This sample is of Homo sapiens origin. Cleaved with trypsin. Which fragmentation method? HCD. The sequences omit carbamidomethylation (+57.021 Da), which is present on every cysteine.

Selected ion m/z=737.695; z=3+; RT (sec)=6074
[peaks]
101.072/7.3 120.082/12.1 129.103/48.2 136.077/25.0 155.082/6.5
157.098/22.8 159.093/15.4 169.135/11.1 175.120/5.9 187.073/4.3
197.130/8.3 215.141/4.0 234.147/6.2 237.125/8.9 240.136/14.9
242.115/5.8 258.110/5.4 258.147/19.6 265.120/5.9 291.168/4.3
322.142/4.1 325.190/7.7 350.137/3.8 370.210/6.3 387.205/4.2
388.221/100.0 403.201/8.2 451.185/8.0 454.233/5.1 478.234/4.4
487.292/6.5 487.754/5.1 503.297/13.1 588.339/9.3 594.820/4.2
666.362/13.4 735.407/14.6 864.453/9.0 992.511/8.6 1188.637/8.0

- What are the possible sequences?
  [Carbamyl]-ITYGETGGNSPVQEFTVPGSK (confident, 99%)

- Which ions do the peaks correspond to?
  Q immonium at 101.07; F immonium at 120.08; a1+ at 129.10; Y immonium at 136.08; int. PG at 155.08; b1+ at 157.10; int. PV-CO at 169.14; int. GE at 187.07; int. PV at 197.13; y2+ at 234.15; int. TY-CO at 237.13; b2-H2O+ at 240.14; int. PGS at 242.12; int. QE at 258.11; b2+ at 258.15; int. TY at 265.12; y3+ at 291.17; int. TYG at 322.14; int. PVQ at 325.19; int. YGE at 350.14; y4-H2O+ at 370.21; y4+ at 388.22; b3-H2O+ at 403.20; int. TYGE at 451.19; int. PVQE at 454.23; b4+ at 478.23; y5+ at 487.29; y9-H2O++ at 487.75; y6+ at 588.34; y11++ at 594.82; y7+ at 735.41; y8+ at 864.45; y9+ at 992.51; y11+ at 1188.64